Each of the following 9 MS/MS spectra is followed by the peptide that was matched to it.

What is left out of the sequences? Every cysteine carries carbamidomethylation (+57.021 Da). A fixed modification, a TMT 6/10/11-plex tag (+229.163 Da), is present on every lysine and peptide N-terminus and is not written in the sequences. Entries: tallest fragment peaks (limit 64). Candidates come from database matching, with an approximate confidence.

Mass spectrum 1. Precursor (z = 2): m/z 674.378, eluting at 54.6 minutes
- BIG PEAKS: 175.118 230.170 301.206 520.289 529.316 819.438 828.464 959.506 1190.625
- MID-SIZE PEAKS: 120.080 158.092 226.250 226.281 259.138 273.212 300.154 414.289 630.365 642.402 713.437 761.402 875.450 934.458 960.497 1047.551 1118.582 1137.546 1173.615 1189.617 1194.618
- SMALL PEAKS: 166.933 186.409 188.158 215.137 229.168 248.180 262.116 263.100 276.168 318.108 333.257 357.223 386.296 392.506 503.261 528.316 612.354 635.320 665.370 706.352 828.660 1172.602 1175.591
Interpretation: ALDLADMITR (99%)
Molecular formula: C55[13C]4H103N14[15N]O18S
Protein's organism: Homo sapiens
Peak annotations:
* 828.464 = b6
* 529.316 = b3
* 520.289 = y4
* 175.118 = y1
* 230.170 = intact tag
* 819.438 = y7
* 301.206 = b1
* 959.506 = b7
* 642.402 = b4
* 259.138 = y2-NH3
* 273.212 = a1
* 414.289 = b2
* 158.092 = y1-NH3
* 713.437 = b5
* 934.458 = y8
* 300.154 = internal DLA
* 1047.551 = y9
* 386.296 = a2
* 706.352 = y6
* 276.168 = y2
* 665.370 = precursor-H2O(2+)
* 503.261 = y4-NH3
* 215.137 = internal IT
* 635.320 = y5

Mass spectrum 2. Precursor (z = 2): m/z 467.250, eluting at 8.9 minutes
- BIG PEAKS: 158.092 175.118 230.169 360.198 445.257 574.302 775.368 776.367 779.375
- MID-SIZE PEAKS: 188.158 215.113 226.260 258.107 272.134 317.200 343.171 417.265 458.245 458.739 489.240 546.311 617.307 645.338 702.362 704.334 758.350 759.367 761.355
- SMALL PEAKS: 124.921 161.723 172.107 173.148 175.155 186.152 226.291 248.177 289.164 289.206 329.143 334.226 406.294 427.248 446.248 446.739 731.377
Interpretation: SQEAGGR (99%)
Molecular formula: C34[13C]4H65N12[15N]O14
Protein's organism: Homo sapiens
Peak annotations:
* 574.302 = b3
* 158.092 = y1-NH3
* 360.198 = y4
* 175.118 = y1
* 230.169 = intact tag
* 445.257 = b2
* 645.338 = b4
* 702.362 = b5
* 215.113 = y2-NH3
* 272.134 = y3-NH3
* 546.311 = a3
* 317.200 = b1
* 458.245 = precursor-H2O(2+)
* 343.171 = y4-NH3
* 489.240 = y5
* 417.265 = a2
* 258.107 = internal QE
* 458.739 = precursor-NH3(2+)
* 289.206 = a1
* 289.164 = y3
* 329.143 = internal QEA
* 427.248 = b2-H2O

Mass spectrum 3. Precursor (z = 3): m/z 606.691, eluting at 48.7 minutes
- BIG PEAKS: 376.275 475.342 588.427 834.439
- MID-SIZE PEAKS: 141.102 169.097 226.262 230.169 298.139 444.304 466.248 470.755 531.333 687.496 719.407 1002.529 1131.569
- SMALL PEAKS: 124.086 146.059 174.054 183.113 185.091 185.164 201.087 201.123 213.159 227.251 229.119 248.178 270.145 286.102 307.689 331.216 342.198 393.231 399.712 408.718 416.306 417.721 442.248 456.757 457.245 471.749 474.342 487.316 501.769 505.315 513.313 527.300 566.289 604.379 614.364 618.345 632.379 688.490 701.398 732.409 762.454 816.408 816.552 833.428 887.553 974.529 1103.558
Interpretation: TISTSDPAEVLVK (99%)
Molecular formula: C75[13C]8H142N16[15N]2O26
Protein's organism: Homo sapiens
Peak annotations:
* 834.439 = b6
* 475.342 = y2
* 376.275 = y1
* 588.427 = y3
* 298.139 = internal PAE
* 169.097 = internal PA
* 230.169 = intact tag
* 1131.569 = b9
* 141.102 = internal PA-CO
* 1002.529 = b8
* 687.496 = y4
* 531.333 = b3
* 719.407 = b5
* 444.304 = b2
* 632.379 = b4
* 331.216 = b1
* 185.164 = internal VL-CO
* 201.123 = internal IS
* 229.119 = internal EV
* 201.087 = internal AE
* 213.159 = internal VL
* 614.364 = b4-H2O
* 974.529 = a8
* 701.398 = b5-H2O
* 183.113 = internal IS-H2O
* 416.306 = a2

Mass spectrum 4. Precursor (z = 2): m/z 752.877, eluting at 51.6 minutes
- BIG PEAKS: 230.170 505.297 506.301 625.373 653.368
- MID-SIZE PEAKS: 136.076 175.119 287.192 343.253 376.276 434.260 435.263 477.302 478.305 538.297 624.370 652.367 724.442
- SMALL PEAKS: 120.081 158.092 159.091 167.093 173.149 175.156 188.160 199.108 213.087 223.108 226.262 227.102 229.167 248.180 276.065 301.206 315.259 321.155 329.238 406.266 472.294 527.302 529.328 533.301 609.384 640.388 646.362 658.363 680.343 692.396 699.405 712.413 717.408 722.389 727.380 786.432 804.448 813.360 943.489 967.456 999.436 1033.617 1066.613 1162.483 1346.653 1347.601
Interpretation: IYWCDLSYR (90%)
Molecular formula: C67[13C]4H102N15[15N]O18S
Protein's organism: Homo sapiens
Peak annotations:
* 230.170 = intact tag
* 175.119 = y1
* 136.076 = immonium Y
* 538.297 = y4
* 343.253 = b1
* 967.456 = b5
* 315.259 = a1
* 1162.483 = y8
* 159.091 = immonium W
* 158.092 = y1-NH3
* 692.396 = b3
* 999.436 = y7
* 813.360 = y6
* 321.155 = y2-NH3

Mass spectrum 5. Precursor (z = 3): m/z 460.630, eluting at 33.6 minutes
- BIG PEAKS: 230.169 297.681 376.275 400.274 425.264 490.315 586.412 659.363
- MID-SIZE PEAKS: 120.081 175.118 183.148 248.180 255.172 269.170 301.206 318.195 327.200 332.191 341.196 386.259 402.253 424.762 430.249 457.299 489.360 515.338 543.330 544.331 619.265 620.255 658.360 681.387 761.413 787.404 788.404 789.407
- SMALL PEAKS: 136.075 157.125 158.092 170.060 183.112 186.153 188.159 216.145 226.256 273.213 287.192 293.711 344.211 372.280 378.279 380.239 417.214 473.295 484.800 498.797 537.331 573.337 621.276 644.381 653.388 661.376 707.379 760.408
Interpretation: AVHGSLPIK (99%)
Molecular formula: C58[13C]8H112N14[15N]2O15
Protein's organism: Homo sapiens
Peak annotations:
* 230.169 = intact tag
* 376.275 = y1
* 586.412 = y3
* 297.681 = b4(2+)
* 400.274 = b2
* 269.170 = b3(2+)
* 332.191 = b5-H2O(2+)
* 489.360 = y2
* 341.196 = b5(2+)
* 301.206 = b1
* 681.387 = b5
* 653.388 = a5
* 537.331 = b3
* 273.213 = a1
* 293.711 = y3(2+)
* 372.280 = a2

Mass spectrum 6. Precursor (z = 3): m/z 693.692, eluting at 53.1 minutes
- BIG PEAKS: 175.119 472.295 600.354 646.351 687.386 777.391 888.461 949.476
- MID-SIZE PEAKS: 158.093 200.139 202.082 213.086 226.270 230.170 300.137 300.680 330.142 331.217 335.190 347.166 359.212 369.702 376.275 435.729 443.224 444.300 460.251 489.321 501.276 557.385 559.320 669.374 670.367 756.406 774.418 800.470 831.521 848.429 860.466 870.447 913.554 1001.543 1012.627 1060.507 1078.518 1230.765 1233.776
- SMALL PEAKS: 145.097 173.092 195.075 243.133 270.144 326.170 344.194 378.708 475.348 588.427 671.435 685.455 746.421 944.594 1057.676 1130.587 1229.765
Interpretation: EIQSSNLETAMSVIGDR (99%)
Molecular formula: C83[13C]4H148N23[15N]O32S
Protein's organism: Homo sapiens
Peak annotations:
* 888.461 = b6
* 600.354 = b3
* 175.119 = y1
* 646.351 = y6
* 472.295 = b2
* 777.391 = y7
* 949.476 = y9
* 687.386 = b4
* 848.429 = y8
* 774.418 = b5
* 1078.518 = y10
* 460.251 = y4
* 230.170 = intact tag
* 359.212 = b1
* 444.300 = a2
* 756.406 = b5-H2O
* 347.166 = y3
* 559.320 = y5
* 331.217 = a1
* 669.374 = b4-H2O
* 860.466 = a6
* 330.142 = y3-NH3
* 1001.543 = b7
* 443.224 = y4-NH3
* 870.447 = b6-H2O
* 1060.507 = y10-H2O
* 202.082 = internal SN
* 158.093 = y1-NH3
* 243.133 = internal LE
* 173.092 = internal TA
* 145.097 = internal TA-CO
* 1130.587 = b8
* 746.421 = a5

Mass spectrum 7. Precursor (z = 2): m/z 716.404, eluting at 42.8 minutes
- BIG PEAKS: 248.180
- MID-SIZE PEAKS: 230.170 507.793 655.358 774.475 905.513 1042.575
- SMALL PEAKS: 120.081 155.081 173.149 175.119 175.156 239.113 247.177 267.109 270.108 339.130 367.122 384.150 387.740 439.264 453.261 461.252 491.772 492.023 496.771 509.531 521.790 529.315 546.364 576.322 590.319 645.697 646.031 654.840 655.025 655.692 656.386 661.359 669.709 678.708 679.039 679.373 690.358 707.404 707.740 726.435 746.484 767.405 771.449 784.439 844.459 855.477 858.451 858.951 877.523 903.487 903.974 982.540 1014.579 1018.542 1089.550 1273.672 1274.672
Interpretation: LADIEQSTGIR (90%)
Molecular formula: C58[13C]4H107N16[15N]O21
Protein's organism: Homo sapiens
Peak annotations:
* 230.170 = intact tag
* 175.119 = y1
* 903.487 = y8
* 529.315 = b3
* 707.404 = precursor-H2O(2+)
* 661.359 = y6
* 1089.550 = y10
* 771.449 = b5

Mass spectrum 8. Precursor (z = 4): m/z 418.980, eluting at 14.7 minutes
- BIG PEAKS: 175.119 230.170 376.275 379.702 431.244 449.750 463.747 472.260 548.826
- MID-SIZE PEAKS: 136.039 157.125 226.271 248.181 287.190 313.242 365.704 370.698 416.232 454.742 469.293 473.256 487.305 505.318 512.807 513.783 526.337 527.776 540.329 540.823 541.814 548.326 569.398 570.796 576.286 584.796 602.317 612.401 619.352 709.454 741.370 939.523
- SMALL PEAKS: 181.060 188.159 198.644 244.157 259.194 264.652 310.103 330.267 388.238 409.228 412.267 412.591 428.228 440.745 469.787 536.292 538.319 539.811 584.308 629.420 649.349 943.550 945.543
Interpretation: GEGERPAQNEK (99%)
Molecular formula: C64[13C]8H119N19[15N]2O24
Protein's organism: Homo sapiens
Peak annotations:
* 230.170 = intact tag
* 376.275 = y1
* 379.702 = b5(2+)
* 463.747 = b7(2+)
* 527.776 = b8(2+)
* 584.796 = b9(2+)
* 473.256 = b3
* 287.190 = b1
* 416.232 = b2
* 741.370 = b5-NH3
* 576.286 = b9-NH3(2+)
* 370.698 = b5-H2O(2+)
* 487.305 = y2-H2O
* 505.318 = y2
* 454.742 = b7-H2O(2+)
* 259.194 = a1
* 388.238 = a2
* 428.228 = b6(2+)
* 244.157 = y2-H2O(2+)

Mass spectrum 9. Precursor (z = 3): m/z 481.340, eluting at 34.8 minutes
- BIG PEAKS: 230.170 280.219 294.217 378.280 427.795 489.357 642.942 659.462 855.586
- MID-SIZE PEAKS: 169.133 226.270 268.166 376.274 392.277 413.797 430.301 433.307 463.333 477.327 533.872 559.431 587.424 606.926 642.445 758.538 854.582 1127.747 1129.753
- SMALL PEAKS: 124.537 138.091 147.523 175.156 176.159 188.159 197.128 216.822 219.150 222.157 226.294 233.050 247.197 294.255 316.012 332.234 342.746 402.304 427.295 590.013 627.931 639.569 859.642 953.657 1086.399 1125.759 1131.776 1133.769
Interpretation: KPVAVLK (99%)
Molecular formula: C60[13C]12H127N12[15N]3O14
Protein's organism: Homo sapiens
Peak annotations:
* 230.170 = intact tag
* 855.586 = y6
* 659.462 = y4
* 489.357 = y2
* 294.217 = b1(2+)
* 427.795 = b4(2+)
* 376.274 = y1
* 587.424 = b1
* 392.277 = b3(2+)
* 477.327 = b5(2+)
* 642.445 = y4-NH3
* 533.872 = b6(2+)
* 268.166 = internal PVA
* 854.582 = b4
* 169.133 = internal PV-CO
* 758.538 = y5
* 559.431 = a1
* 953.657 = b5
* 342.746 = b2(2+)
* 197.128 = internal PV

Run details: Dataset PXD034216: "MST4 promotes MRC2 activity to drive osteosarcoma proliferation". The origin of the sample is Homo sapiens. The study examines how the kinase MST4 drives osteosarcoma cell proliferation. SaOS-2 osteosarcoma cells overexpressing MST4 were compared with empty-vector control cells (three dish replicates each) by TMT-labelled quantitative proteomics, with follow-up PRM validation and siRNA knockdown of candidate proteins. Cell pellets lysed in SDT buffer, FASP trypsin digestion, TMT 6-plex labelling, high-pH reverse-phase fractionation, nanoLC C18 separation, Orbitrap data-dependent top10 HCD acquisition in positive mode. Conditions of this sample: strain: SaOS-2; material: osteosarcoma cells; tmt mix: MST4 overexpression and empty vector control, three replicates each. Protease for the digest: trypsin. Spectra were acquired by HCD fragmentation; the instrument was Orbitrap Fusion.